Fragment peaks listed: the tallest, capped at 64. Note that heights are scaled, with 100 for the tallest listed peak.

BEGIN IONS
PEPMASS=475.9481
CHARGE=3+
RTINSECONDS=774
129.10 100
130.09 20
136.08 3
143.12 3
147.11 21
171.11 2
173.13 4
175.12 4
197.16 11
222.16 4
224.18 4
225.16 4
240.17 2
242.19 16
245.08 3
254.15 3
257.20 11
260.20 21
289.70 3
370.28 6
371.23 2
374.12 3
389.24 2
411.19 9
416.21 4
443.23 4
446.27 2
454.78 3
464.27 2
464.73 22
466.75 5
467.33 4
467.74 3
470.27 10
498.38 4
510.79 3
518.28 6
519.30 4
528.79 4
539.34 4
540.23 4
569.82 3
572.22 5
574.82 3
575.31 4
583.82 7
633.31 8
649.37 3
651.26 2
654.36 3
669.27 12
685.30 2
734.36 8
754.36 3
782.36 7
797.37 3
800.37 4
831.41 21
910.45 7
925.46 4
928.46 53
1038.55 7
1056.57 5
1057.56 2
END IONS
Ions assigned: 147.11 y1, 260.20 y2, 389.24 y3, 518.28 y4, 633.31 y5, 734.36 y6, 831.41 y7, 416.21 y7(2+), 928.46 y8, 464.73 y8(2+), 528.79 y9(2+), 649.37 y11(2+), 242.19 b2, 370.28 b3, 498.38 b4, 454.78 b8(2+), 519.30 b9(2+), 583.82 b10(2+), 129.10 y1-H2O, 130.09 y1-NH3, 371.23 y3-H2O, 910.45 y8-H2O, 1038.55 y9-H2O, 224.18 b2-H2O, 225.16 b2-NH3, 289.70 b5-NH3(2+), 446.27 b8-NH3(2+), 510.79 b9-NH3(2+), 574.82 b10-H2O(2+), 575.31 b10-NH3(2+), 470.27 precursor-NH3(3+), 245.08 int. DE, 257.20 int. KK, 374.12 int. DEE, 411.19 int. PPTD, 467.33 int. LKKP, 540.23 int. PPTDE, 572.22 int. PTDEE, 669.27 int. PPTDEE, 685.30 int. PTDEEL
Top hit: KLKKPPTDEELK, firm
Modified residues: none | Formula: C64H112N16O20 | Monoisotopic mass: 1424.8239 Da | Mass error: -1.0 ppm | Matched intensity: 83% | Measured neutral mass: 1424.822 Da | Residues the ladder does not order: none

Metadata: The sample analysed here came from Homo sapiens. Recorded for this sample: clinical group: histologically normal; time: fetal; material: ovary; extract: basic reversed-phase peptide fractionation; method: basic reversed-phase fractionation, LTQ Orbitrap Elite; fraction: 12. The peptides come from proteins digested with trypsin. Fragmentation = HCD.